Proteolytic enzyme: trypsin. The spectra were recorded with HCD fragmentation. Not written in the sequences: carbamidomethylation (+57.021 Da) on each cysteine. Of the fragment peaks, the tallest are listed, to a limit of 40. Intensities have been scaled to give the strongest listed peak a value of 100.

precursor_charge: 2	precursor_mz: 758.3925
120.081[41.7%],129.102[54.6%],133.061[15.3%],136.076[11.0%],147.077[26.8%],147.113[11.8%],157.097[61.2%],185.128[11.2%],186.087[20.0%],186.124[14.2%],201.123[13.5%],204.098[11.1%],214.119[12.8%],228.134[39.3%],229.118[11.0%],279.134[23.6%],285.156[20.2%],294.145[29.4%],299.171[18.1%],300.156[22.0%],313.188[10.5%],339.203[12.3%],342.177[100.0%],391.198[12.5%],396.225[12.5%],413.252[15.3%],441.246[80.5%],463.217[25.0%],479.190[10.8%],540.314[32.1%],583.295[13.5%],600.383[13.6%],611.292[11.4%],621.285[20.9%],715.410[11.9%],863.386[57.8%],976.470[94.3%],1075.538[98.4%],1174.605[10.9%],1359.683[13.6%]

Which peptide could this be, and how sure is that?
[+43.0058]-IANVVINQSANDSK
Certainty: 99%

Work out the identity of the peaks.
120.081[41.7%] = unknown,129.102[54.6%] = a(1),133.061[15.3%] = unknown,136.076[11.0%] = unknown,147.077[26.8%] = unknown,147.113[11.8%] = y(1),157.097[61.2%] = b(1),185.128[11.2%] = unknown,186.087[20.0%] = int. AN,186.124[14.2%] = int. NV-CO,201.123[13.5%] = unknown,204.098[11.1%] = unknown,214.119[12.8%] = int. NV,228.134[39.3%] = b(2),229.118[11.0%] = unknown,279.134[23.6%] = unknown,285.156[20.2%] = int. ANV,294.145[29.4%] = unknown,299.171[18.1%] = unknown,300.156[22.0%] = unknown,313.188[10.5%] = int. NVV,339.203[12.3%] = unknown,342.177[100.0%] = b(3),391.198[12.5%] = unknown,396.225[12.5%] = unknown,413.252[15.3%] = a(4),441.246[80.5%] = b(4),463.217[25.0%] = y(4),479.190[10.8%] = unknown,540.314[32.1%] = b(5),583.295[13.5%] = unknown,600.383[13.6%] = unknown,611.292[11.4%] = unknown,621.285[20.9%] = y(6),715.410[11.9%] = unknown,863.386[57.8%] = y(8),976.470[94.3%] = y(9),1075.538[98.4%] = y(10),1174.605[10.9%] = y(11),1359.683[13.6%] = y(13)

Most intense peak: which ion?
m/z 342.177 is labelled b(3), which refers to the first 3 residues (IAN), charge 1+.

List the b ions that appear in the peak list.
b1, b2, b3, b4 and b5.

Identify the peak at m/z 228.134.
m/z 228.134 is b(2): the first 2 residues (IA), charge 1+.